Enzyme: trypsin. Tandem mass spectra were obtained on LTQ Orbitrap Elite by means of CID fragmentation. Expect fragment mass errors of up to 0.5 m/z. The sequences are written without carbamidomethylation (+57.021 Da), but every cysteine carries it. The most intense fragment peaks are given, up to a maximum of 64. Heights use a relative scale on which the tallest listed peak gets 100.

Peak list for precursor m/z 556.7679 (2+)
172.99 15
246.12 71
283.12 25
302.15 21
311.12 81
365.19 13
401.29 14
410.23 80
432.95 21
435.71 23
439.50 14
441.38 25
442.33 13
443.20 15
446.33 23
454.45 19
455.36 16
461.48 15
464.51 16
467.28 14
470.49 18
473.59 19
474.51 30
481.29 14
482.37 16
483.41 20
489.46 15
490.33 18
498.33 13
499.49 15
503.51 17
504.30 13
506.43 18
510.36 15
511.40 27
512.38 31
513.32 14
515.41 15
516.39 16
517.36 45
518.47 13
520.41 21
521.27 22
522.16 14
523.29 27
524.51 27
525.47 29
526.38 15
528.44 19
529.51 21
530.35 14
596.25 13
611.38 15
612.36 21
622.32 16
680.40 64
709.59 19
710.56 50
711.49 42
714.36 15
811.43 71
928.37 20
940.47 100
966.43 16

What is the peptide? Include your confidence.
{"TAEMYAEAVK": "99%"}

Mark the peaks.
b2 at 172.99, y2 at 246.12, b3 at 302.15, y4 at 446.33, y9^2 at 506.43, y5 at 517.36, y5 iso1 at 518.47, b5 at 596.25, y6 at 680.40, y7 at 811.43, y8 at 940.47, b9 at 966.43

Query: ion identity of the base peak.
Peak m/z 940.47 -> y8: the last 8 residues (EMYAEAVK), charge 1+.

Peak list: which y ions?
y2, y4, y5, y6, y7, y8 and y9.

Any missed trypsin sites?
The peptide contains none.